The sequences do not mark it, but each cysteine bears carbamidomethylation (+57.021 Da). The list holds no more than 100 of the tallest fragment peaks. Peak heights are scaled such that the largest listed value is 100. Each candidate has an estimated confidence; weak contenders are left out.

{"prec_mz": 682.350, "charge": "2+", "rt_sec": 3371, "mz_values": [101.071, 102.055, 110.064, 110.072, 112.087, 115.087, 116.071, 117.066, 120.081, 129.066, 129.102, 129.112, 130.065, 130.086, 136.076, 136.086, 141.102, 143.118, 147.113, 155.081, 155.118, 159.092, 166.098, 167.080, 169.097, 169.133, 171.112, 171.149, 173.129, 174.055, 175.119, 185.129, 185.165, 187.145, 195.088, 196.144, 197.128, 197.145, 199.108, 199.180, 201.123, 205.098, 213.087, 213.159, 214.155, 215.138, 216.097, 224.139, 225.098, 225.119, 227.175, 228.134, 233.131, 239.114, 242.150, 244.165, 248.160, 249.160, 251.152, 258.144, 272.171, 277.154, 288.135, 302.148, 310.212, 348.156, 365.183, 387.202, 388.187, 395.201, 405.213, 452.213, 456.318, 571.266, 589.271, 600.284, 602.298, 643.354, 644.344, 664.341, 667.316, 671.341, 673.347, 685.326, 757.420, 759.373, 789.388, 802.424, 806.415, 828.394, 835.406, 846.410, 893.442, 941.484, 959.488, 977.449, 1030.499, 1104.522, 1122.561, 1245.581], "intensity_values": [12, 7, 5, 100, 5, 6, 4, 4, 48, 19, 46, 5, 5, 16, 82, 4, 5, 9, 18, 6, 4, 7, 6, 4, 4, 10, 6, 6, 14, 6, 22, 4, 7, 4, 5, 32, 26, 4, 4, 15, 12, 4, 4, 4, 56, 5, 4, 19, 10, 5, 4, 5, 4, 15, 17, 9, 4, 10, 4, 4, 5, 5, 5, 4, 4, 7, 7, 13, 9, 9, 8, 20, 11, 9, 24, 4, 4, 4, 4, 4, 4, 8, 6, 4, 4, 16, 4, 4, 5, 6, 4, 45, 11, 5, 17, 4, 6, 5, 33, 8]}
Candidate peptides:
1. QIYLSGLHSW[Dioxidation]K, high, 90%
PTMs: dioxidation on W10
Calculated monoisotopic mass: 1362.6932 Da
Cleavages seen: 8 of 10
From protein: Carnitine O-palmitoyltransferase 1, liver isoform (CPT1A, P50416)
Observed mass: 1362.685 Da
Stretches of unproven order: Q1-I2, G6-L7
Peak labels:
147.113 y1 +K
365.183 y2 +W[Dioxidation]
452.213 y3 +S
589.271 y4 +H
759.373 y6 +GL
846.410 y7 +S
959.488 y8 +L
1122.561 y9 +Y
242.150 b2 +QI
405.213 b3 +Y
129.102 y1-H2O
130.086 y1-NH3
348.156 y2-NH3
571.266 y4-H2O
685.326 y5-NH3
828.394 y7-H2O
941.484 y8-H2O
224.139 b2-H2O
387.202 b3-H2O
388.187 b3-NH3
644.344 b6-H2O
757.420 b7-H2O
101.071 a1
214.155 a2
673.347 p-H2O++
143.118 int. GL-CO
171.112 int. GL
173.129 int. LS-CO
201.123 int. LS
225.098 int. HS
249.160 int. IY-CO
251.152 int. LH
258.144 int. LSG
277.154 int. IY
395.201 int. SGLH
110.072 imm(H)
136.076 imm(Y)
159.092 imm(W)

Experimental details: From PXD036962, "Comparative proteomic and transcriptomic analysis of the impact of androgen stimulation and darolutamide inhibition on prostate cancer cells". The sample was sourced from Homo sapiens. Conditions of this sample: strain: VCaP; material: prostate cancer cell line. Digested with trypsin. Spectra from Q Exactive Plus, fragmentation method HCD.